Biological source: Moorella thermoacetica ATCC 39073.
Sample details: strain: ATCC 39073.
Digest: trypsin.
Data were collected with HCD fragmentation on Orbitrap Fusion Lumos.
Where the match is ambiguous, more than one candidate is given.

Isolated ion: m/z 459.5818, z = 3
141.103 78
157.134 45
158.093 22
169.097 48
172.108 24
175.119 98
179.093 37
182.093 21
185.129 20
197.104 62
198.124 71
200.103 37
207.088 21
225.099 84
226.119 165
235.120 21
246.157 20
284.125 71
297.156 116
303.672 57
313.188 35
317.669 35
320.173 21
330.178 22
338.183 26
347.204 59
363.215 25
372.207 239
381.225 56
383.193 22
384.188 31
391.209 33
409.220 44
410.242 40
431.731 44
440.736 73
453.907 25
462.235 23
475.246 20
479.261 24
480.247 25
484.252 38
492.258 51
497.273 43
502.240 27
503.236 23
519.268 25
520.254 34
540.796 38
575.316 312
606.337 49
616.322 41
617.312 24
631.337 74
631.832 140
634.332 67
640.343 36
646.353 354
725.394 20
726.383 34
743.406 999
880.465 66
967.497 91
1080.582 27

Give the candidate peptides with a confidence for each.
PQALSHPADLTAR 99%

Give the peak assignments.
743.406 -> y7, 646.353 -> y6, 575.316 -> y5, 372.207 -> y7²⁺, 226.119 -> b2, 631.832 -> y12-NH3²⁺, 297.156 -> b3, 175.119 -> y1, 967.497 -> y9, 225.099 -> internal SH, 141.103 -> internal PA-CO, 631.337 -> y12-H2O²⁺, 440.736 -> y8²⁺, 198.124 -> a2, 284.125 -> internal PAD, 634.332 -> b6, 880.465 -> y8, 197.104 -> internal SH-CO, 347.204 -> y3, 606.337 -> a6, 169.097 -> internal PA, 157.134 -> internal AL-CO, 431.731 -> y8-H2O²⁺, 409.220 -> internal ALSH, 497.273 -> b5, 616.322 -> b6-H2O, 410.242 -> b4, 540.796 -> y10²⁺, 484.252 -> y9²⁺, 200.103 -> internal QA, 640.343 -> y12²⁺, 317.669 -> b6²⁺, 313.188 -> internal QAL, 726.383 -> y7-NH3, 1080.582 -> y10, 338.183 -> internal LSH, 453.907 -> precursor-NH3³⁺, 480.247 -> b5-NH3, 479.261 -> b5-H2O, 172.108 -> internal QA-CO, 330.178 -> y3-NH3, 158.093 -> y1-NH3, 320.173 -> internal LSH-H2O, 207.088 -> internal SH-H2O, 235.120 -> internal HP, 246.157 -> y2, 725.394 -> y7-H2O, 475.246 -> y9-H2O²⁺, 185.129 -> internal AL

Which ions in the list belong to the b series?
b2, b3, b4, b5 and b6.

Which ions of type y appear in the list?
y1, y2, y3, y5, y6, y7, y8, y9, y10 and y12.

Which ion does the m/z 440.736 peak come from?
m/z: 440.736 | Ion: y8²⁺ | Description: the last 8 residues (HPADLTAR), charge 2+